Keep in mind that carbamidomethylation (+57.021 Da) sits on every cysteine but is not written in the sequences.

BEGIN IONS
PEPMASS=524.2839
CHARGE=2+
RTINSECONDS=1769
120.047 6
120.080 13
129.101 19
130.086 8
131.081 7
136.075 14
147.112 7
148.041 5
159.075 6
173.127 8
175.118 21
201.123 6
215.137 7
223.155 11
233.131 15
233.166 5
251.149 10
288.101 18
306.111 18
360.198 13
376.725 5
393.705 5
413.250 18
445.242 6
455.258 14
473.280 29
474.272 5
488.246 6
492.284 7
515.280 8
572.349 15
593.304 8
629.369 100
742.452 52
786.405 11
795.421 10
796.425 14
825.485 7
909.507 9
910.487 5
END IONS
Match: GTM[Oxidation]LGVLNAR
Reliability: almost certain, 99%
Chemical formula: C43H78N14O14S; Intensity explained: 55%; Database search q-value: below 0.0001; Protein match: D-3-phosphoglycerate dehydrogenase (phdh-1, O17626); Protein positions: 309-318; Order taken from the database: G1-T2, N8-A9
Interpreted peaks:
ion	m/z
a2+	131.081
b2+	159.075
y1+	175.118
b3-H2O+	288.101
b3+	306.111
y3+	360.198
y4+	473.280
p-CH4SO++	492.284
p-H2O++	515.280
y5+	572.349
y6+	629.369
y7+	742.452
y8-CH4SO+	825.485

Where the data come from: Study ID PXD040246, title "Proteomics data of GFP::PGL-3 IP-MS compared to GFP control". This one is from Caenorhabditis elegans. Conditions of this sample: material: embryos; treatment: heat stress (26 °C); extract: GFP-Trap immunoprecipitation. The digest was prepared with trypsin. Measured on Orbitrap Exploris 480 (HCD).